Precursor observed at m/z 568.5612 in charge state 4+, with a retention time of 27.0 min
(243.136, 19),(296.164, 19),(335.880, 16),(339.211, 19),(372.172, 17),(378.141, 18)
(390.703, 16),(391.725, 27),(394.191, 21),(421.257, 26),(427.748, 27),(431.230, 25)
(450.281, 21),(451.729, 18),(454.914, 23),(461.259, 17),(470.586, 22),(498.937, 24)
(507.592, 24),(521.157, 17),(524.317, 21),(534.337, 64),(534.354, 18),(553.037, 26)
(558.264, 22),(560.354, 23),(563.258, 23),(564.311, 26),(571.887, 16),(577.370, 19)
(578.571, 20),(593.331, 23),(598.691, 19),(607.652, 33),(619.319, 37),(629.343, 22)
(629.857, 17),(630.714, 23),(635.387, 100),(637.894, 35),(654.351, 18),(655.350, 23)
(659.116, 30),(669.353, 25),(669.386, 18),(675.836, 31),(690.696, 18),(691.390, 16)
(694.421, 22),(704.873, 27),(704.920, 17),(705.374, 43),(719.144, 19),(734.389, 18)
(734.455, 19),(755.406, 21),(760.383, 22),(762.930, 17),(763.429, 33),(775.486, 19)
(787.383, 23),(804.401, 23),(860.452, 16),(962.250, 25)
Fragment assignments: 421.257 is y(3) +FVR, 534.337 is y(4) +I, 635.387 is y(5) +T, 734.455 is y(6) +V, 762.930 is y(13)^2, 619.319 is b(5), 804.401 is b(7) +QG, 704.873 is b(12)^2, 394.191 is b(7)-NH3^2, 760.383 is b(13)-H2O^2, 860.452 is b(15)-H2O^2, 563.258 is internal RDYQ, 705.374 is b(12)^2 13C
Sequence: AIRDYQGPLKEHEVTIFVR [very high, 99%]
Intensity explained: 28%
Bond coverage: 8 of 18
Protein match: ATP-citrate synthase (Acly, Q91V92)
Location: 360-378
Taxon: Mus musculus
Precursor neutral mass: 2270.216 Da
Residues the ladder does not order: A1-Y5, P8-H12, F17-R19

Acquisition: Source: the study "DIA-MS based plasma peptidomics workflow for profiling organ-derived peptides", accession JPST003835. Sample origin: Mus musculus. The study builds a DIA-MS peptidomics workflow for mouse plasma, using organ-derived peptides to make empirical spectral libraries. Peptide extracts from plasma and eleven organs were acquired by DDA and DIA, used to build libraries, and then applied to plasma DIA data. Experimental condition: material: liver; extract: endogenous peptide extract. Digestion protocol: none (no protease). Recorded on timsTOF HT.